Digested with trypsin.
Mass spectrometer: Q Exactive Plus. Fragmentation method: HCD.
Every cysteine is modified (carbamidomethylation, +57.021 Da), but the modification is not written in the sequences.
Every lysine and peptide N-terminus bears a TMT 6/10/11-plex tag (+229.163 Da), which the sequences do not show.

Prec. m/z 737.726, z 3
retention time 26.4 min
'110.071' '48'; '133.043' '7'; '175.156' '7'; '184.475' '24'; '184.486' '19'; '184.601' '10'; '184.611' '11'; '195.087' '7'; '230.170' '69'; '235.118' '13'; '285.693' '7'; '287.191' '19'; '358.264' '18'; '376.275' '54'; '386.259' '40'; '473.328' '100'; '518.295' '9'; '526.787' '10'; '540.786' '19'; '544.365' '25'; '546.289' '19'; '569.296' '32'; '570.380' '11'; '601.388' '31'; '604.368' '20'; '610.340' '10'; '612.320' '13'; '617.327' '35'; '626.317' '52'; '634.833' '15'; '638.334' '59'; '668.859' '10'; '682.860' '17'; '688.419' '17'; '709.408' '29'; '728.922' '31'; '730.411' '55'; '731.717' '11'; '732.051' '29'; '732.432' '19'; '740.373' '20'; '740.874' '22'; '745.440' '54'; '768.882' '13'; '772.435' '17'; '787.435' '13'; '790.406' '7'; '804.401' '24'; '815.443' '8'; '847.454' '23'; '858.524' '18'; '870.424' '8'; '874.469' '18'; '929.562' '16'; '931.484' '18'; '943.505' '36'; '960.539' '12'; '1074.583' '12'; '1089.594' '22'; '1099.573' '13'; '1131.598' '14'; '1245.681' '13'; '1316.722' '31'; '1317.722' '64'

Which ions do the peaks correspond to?
376.275: y1 +K, 473.328: y2 +P, 604.368: y3 +M, 732.432: y5 +GA, 847.454: y6 +D, 960.539: y7 +L, 1074.583: y8 +N, 1131.598: y9 +G, 634.833: y10^2 +H, 815.443: b7, 943.505: b8 +Q, 540.786: b9^2 +H, 569.296: b10^2 +G, 626.317: b11^2 +N, 682.860: b12^2 +L, 740.373: b13^2 +D, 768.882: b14^2 +G, 804.401: b15^2 +A, 358.264: y1-H2O, 740.874: y12-NH3^2, 731.717: parent-H2O^3, 732.051: parent-NH3^3, 110.071: imm(H), 230.170: tag ion

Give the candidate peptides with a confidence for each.
* AELGGGTQHGNLDGAMPK, 99%

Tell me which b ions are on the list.
b7, b8, b9, b10, b11, b12, b13, b14 and b15.

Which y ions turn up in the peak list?
y1, y2, y3, y5, y6, y7, y8, y9 and y10.

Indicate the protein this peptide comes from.
Uncharacterized protein (DQK91_16265, A0A6P1ZH86), residues 523 to 540 (not unique: other genes encoding it, 1).

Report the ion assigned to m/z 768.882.
The ion at m/z 768.882 is b14^2, corresponding to the first 14 residues (AELGGGTQHGNLDG), charge 2+.